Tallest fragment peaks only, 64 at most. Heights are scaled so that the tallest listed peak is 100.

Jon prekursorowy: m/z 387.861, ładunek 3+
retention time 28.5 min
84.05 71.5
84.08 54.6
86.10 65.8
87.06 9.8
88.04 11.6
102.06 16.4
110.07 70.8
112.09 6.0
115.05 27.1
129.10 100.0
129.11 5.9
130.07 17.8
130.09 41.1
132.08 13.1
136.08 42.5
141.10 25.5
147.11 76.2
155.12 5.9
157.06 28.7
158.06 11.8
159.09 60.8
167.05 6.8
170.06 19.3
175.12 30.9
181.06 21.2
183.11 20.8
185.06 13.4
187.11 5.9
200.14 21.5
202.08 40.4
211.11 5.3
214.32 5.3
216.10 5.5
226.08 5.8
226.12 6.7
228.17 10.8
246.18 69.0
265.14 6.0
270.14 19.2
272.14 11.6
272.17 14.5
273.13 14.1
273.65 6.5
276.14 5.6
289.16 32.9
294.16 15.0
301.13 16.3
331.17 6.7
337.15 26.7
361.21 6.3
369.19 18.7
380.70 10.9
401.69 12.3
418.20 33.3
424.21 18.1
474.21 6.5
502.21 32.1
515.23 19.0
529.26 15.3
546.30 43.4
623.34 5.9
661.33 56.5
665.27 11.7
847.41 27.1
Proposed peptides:
* SNIWDKENR, probability 99%
Mods: none
Molecular formula: C49H76N16O17
Calculated mass: 1160.5574 Da
Share of listed intensity explained: 42%
Cleavages seen: 7 of 8
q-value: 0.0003
Protein match: C1q domain-containing protein (DPMN_192722, A0A9D4BH43)
Residues: 188-196
Order not shown by the fragments: S1-N2
Ions assigned: 175.12 = y1 | 289.16 = y2 | 418.20 = y3 | 546.30 = y4 | 273.65 = y4(2+) | 661.33 = y5 | 331.17 = y5(2+) | 847.41 = y6 | 424.21 = y6(2+) | 202.08 = b2 | 272.14 = y2-NH3 | 265.14 = y4-NH3(2+) | 529.26 = y8-NH3(2+) | 185.06 = b2-NH3 | 84.05 = immonium E-H2O | 84.08 = immonium K-NH3 | 86.10 = immonium L/I | 87.06 = immonium N | 88.04 = immonium D | 102.06 = immonium E | 112.09 = immonium R-NH3 | 129.11 = immonium R | 159.09 = immonium W

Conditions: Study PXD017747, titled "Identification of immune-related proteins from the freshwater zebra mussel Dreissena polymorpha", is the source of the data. In terms of species, the sample is from Dreissena polymorpha. Digestion was done with trypsin. Instrument: Q Exactive HF.